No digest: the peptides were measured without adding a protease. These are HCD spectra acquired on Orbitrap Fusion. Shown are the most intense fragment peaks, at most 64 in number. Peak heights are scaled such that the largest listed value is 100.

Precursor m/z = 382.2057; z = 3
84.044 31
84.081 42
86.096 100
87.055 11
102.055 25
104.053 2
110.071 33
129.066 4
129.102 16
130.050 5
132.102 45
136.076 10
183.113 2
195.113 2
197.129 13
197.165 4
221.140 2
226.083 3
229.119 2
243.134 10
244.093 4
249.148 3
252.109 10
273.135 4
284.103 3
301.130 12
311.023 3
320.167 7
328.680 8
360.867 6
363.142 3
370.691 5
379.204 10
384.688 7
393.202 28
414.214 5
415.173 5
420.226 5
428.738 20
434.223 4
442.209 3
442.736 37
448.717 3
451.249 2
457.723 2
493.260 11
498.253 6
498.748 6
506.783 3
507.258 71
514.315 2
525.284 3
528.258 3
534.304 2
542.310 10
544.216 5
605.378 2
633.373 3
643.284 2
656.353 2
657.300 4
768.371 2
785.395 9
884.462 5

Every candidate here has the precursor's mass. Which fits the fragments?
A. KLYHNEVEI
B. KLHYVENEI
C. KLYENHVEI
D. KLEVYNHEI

A

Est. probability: 99%
Ions assigned: 84.044 -> immonium E-18, 84.081 -> immonium K-17, 86.096 -> immonium L/I, 87.055 -> immonium N, 102.055 -> immonium E, 110.071 -> immonium H, 132.102 -> y1, 136.076 -> immonium Y, 226.083 -> internal NE-18, 229.119 -> internal EV, 243.134 -> y2-18, 244.093 -> internal NE, 252.109 -> internal HN, 273.135 -> internal YH-28, 301.130 -> internal YH, 320.167 -> b5-17^2, 328.680 -> b5^2, 384.688 -> b6-17^2, 393.202 -> b6^2, 414.214 -> internal LYH, 415.173 -> internal YHN, 434.223 -> b7-17^2, 442.736 -> b7^2, 498.253 -> b8-18^2, 498.748 -> b8-17^2, 507.258 -> b8^2, 514.315 -> a4, 525.284 -> b4-17, 528.258 -> internal LYHN, 542.310 -> b4, 544.216 -> internal YHNE, 656.353 -> b5, 768.371 -> b6-17, 785.395 -> b6, 884.462 -> b7